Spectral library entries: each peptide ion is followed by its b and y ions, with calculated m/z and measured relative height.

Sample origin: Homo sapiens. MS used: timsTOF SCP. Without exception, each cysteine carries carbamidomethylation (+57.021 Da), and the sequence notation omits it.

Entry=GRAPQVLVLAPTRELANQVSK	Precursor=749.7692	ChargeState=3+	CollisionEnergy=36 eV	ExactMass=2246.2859
#m/z	Int.	ion
234.145	46	y2
333.213	69	y3
361.719	67	b7 2+
380.222	63	y7 2+
411.253	89	b8 2+
461.272	49	y4
467.795	71	b9 2+
503.314	100	b10 2+
510.278	59	b5
575.315	38	y5
609.347	76	b6
621.844	65	y11 2+
657.362	99	y12 2+
722.431	54	b7
763.438	74	y14 2+
801.478	41	b15 2+
821.499	92	b8
836.996	42	b16 2+
888.479	82	y8
894.018	81	b17 2+
934.583	34	b9
958.047	64	b18 2+
1005.620	17	b10
1007.581	76	b19 2+
1017.589	14	y19 2+
1051.097	84	b20 2+

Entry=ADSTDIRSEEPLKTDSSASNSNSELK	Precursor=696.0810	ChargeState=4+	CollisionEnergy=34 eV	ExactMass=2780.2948
#m/z	Int.	ion
260.197	66	y2
375.151	52	b4
439.714	89	y8 2+
476.271	63	y4
518.749	97	y10 2+
590.314	46	y5
601.270	14	b11 2+
657.812	82	b12 2+
670.302	50	y13 2+
677.346	73	y6
759.363	29	b7
791.389	62	y7
829.897	61	b15 2+
839.418	77	y16 2+
873.413	53	b16 2+
878.421	100	y8
916.929	63	b17 2+
949.458	44	y9
1104.480	40	b10

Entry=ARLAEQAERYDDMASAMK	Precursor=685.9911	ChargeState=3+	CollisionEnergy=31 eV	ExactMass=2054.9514
#m/z	Int.	ion
349.190	43	y3
370.706	29	b7 2+
377.167	39	y7 2+
436.222	23	y4
507.260	24	y5
541.309	58	b5
594.263	28	y10 2+
638.300	24	y6
652.323	29	b11 2+
669.368	33	b6
709.837	44	b12 2+
740.405	25	b7
753.327	34	y7
775.357	28	b13 2+
810.875	25	b14 2+
822.853	24	y14 2+
854.391	66	b15 2+
868.354	23	y8
869.448	20	b8
889.910	100	b16 2+
955.430	40	b17 2+

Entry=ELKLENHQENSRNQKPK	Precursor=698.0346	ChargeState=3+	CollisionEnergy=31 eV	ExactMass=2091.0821
#m/z	Int.	ion
244.166	71	y2
385.735	55	y6 2+
484.313	37	b4
486.273	60	y8 2+
496.762	65	b8 2+
613.356	46	b5
614.362	53	y5
740.374	63	y12 2+
796.892	38	b13 2+
804.896	56	y13 2+
857.495	50	y7
860.922	33	b14 2+
861.438	56	y14 2+
864.457	72	b7
924.969	100	b15 2+
925.485	49	y15 2+
1100.581	33	y9

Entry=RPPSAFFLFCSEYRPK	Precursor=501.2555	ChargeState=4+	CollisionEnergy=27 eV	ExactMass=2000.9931
#m/z	Int.	ion
254.161	56	b2
328.679	81	b6 2+
400.267	26	y3
438.246	43	b4
470.221	71	y7 2+
509.283	90	b5
543.755	100	y8 2+
563.330	18	y4
600.298	70	y9 2+
656.352	85	b6
673.832	51	y10 2+
692.373	28	y5
747.366	47	y11 2+
779.405	5	y6
803.420	27	b7
939.435	28	y7
1086.504	31	y8

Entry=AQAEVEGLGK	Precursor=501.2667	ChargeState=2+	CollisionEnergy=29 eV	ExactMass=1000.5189
#m/z	Int.	ion
200.103	9	b2
271.140	30	b3
317.218	13	y3
374.240	44	y4
400.183	36	b4
499.251	10	b5
503.282	52	y5
602.351	40	y6
731.393	41	y7
802.430	100	y8

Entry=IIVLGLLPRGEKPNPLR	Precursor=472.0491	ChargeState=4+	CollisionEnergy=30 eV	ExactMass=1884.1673
#m/z	Int.	ion
326.244	37	b3
385.256	40	y3
499.299	64	y4
533.809	61	y9 2+
581.371	15	b11 2+
582.336	47	y10 2+
596.352	24	y5
638.878	39	y11 2+
695.420	53	y12 2+
723.931	100	y13 2+
724.446	66	y6
780.473	33	y14 2+
830.007	57	y15 2+
910.510	5	y8